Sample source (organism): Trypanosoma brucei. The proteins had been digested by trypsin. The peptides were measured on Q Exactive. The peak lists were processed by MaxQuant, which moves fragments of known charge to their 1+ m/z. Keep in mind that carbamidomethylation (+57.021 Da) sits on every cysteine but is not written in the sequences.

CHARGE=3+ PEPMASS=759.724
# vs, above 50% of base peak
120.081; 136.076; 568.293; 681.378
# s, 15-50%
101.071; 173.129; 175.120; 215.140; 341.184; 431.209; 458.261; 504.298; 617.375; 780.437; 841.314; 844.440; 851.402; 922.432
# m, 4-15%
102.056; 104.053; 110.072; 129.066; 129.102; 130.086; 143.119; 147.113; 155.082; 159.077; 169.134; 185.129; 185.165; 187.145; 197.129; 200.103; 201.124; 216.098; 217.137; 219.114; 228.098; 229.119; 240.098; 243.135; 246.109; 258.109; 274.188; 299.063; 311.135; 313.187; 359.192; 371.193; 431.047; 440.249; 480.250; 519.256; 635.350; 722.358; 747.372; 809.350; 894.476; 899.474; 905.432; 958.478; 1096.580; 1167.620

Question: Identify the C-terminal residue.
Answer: Arginine, i.e. R.

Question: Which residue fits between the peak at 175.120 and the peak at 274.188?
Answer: The separation is 99.068, consistent with valine (V) at residue mass 99.068.

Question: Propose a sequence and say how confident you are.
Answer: TGSLVIEQAFATTNYIFM(ox)VR (confidence 99%)

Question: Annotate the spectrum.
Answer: 120.08 (Imm-F); 568.29 (y4); 681.38 (y5); 136.08 (Imm-Y); 175.12 (y1); 215.14 (int(IE-CO)); 458.26 (b5); 617.38 (y5-CH4SO); 101.07 (Imm-Q); 844.44 (y6); 173.13 (int(SL-CO)); 341.18 (b4-H2O); 780.44 (y6-CH4SO); 243.14 (int(IE)); 228.10 (b3-H2O); 246.11 (b3); 159.08 (b2); 359.19 (b4); 958.48 (y7); 1096.58 (y9-CH4SO); 201.12 (int(SL)); 102.06 (Imm-E); 440.25 (b5-H2O); 258.11 (int(EQ)); 274.19 (y2); 104.05 (Imm-M); 1167.62 (y10-CH4SO); 216.10 (int(TN)); 219.11 (int(AF)); 371.19 (int(IEQ)); 200.10 (int(QA)); 899.47 (b9); 240.10 (int(EQ-H2O))